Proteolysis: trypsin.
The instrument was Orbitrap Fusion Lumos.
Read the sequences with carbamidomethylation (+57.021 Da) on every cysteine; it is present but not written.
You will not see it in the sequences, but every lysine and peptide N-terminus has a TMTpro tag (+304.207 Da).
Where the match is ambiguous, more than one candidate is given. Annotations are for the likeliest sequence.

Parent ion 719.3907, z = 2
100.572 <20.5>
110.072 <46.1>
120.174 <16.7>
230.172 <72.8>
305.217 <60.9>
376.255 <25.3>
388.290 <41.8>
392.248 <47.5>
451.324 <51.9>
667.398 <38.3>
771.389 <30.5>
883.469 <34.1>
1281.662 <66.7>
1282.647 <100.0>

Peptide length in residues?
It contains 7 residues.

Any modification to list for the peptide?
The answer is no.

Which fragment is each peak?
| m/z | ion |
|---|---|
| 305.217 | whole tag |
| 392.248 | b1 |
| 451.324 | y1 |
| 667.398 | y3 |
| 771.389 | b4 |
| 883.469 | y5 |

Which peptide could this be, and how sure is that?
SYSESEK
Chance of being right: 98%

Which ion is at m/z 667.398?
The peak at m/z 667.398 is y3: the last 3 residues (SEK), charge 1+.

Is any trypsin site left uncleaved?
There are none.

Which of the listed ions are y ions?
y1, y3 and y5.